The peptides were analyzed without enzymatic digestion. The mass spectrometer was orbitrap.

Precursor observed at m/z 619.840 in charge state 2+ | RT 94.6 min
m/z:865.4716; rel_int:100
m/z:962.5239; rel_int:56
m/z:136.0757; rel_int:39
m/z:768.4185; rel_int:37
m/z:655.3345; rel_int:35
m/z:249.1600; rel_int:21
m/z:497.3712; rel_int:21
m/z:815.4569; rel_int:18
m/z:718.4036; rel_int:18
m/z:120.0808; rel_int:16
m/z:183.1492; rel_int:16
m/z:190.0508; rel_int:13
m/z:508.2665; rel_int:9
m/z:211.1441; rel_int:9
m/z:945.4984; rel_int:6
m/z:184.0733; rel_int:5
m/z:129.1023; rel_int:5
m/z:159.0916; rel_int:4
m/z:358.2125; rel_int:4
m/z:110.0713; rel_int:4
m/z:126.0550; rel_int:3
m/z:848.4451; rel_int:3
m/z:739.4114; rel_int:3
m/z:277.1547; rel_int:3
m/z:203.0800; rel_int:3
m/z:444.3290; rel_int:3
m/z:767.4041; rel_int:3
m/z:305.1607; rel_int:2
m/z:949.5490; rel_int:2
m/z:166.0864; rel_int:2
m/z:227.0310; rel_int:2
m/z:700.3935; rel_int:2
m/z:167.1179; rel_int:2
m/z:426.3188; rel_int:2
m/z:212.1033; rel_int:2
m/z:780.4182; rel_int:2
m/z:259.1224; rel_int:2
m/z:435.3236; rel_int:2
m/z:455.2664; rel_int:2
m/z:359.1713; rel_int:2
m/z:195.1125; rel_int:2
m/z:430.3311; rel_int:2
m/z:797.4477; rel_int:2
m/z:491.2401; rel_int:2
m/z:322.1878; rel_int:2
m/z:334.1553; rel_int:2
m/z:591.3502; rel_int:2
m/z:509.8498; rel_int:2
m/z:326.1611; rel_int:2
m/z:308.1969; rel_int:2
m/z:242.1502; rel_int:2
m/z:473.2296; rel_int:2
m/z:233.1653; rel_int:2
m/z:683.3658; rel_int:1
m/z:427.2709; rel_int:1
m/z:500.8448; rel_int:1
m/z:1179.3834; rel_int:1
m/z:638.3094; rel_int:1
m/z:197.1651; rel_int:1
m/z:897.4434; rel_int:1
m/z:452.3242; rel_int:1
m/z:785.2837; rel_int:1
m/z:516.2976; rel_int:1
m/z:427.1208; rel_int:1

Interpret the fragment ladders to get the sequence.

Given a precursor m/z of 619.840 and a charge of 2+, the neutral mass equals 1237.665 Da.

y-ion series, C-terminus onward, starting at 19.018 (water plus a proton):
y1 166.0864: +147.0686 = F
y2 322.1878: +156.1014 = R
y3 508.2665: +186.0787 = W
y4 655.3345: +147.0680 = F
y5 768.4185: +113.0840 = L/I
y6 865.4716: +97.0531 = P
y7 962.5239: +97.0523 = P
Spacing between the final y ion and MH+: 276.15 = possibly L/I + Y

That gives [gap 276.15]PPLFWRF; these steps do not settle the rest. Read L as L or I.

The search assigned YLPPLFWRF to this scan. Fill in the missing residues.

276.15 = YL (calculated 276.147)
Peptide mass: 1237.665 Da (calculated).

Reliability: confident
What each peak is: imm F (120.0808) | imm Y (136.0757) | imm W (159.0916) | y1 (166.0864) | int(PP-CO) (167.1179) | int(LP-CO) (183.1492) | int(PP) (195.1125) | int(LP) (211.1441) | a2 (249.1600) | b2 (277.1547) | y2-NH3 (305.1607) | int(LPP) (308.1969) | y2 (322.1878) | int(FW) (334.1553) | int(PLF) (358.2125) | int(PPLF) (455.2664) | y3-NH3 (491.2401) | y3 (508.2665) | y4-NH3 (638.3094) | y4 (655.3345) | int(PLFWR) (700.3935) | y5 (768.4185) | int(PPLFWR) (797.4477) | y6-NH3 (848.4451) | y6 (865.4716) | y7-NH3 (945.4984) | y7 (962.5239)